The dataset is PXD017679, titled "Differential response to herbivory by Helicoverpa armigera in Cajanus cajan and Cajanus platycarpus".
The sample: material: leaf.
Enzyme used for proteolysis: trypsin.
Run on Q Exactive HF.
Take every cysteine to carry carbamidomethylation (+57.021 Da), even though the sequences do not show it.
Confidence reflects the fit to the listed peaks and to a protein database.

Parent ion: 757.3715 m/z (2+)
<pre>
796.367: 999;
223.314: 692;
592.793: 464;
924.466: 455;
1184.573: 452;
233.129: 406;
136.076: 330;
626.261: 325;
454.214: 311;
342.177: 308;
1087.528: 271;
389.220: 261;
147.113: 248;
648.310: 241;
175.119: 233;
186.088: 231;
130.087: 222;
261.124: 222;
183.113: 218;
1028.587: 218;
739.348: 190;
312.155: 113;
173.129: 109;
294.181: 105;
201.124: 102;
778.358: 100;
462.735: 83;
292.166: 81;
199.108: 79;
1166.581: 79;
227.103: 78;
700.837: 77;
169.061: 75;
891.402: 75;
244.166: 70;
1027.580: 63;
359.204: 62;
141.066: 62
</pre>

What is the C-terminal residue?
K = lysine.

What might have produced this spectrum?
LSEPYKGIGDCFK (confidence 99%)

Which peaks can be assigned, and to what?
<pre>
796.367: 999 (y7);
223.314: 692 (?);
592.793: 464 (y10(2+));
924.466: 455 (y8);
1184.573: 452 (y10);
233.129: 406 (int PY-28);
136.076: 330 (imm. Y);
626.261: 325 (y5);
454.214: 311 (y3);
342.177: 308 (?);
1087.528: 271 (y9);
389.220: 261 (int PYK);
147.113: 248 (y1);
648.310: 241 (y11-18(2+));
175.119: 233 (?);
186.088: 231 (?);
130.087: 222 (y1-17);
261.124: 222 (int PY);
183.113: 218 (b2-18);
1028.587: 218 (?);
739.348: 190 (y6);
312.155: 113 (b3-18);
173.129: 109 (a2);
294.181: 105 (y2);
201.124: 102 (b2);
778.358: 100 (y7-18);
462.735: 83 (y8(2+));
292.166: 81 (int YK);
199.108: 79 (int EP-28);
1166.581: 79 (?);
227.103: 78 (int EP);
700.837: 77 (y12(2+));
169.061: 75 (?);
891.402: 75 (?);
244.166: 70 (?);
1027.580: 63 (?);
359.204: 62 (?);
141.066: 62 (?)
</pre>

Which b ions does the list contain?
b2.

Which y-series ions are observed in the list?
y1, y2, y3, y5, y6, y7, y8, y9, y10 and y12.

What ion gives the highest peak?
The ion y7 gives the peak at m/z 796.367; it corresponds to the last 7 residues (GIGDCFK), charge 1+.

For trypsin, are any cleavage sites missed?
The count is 1, after K6.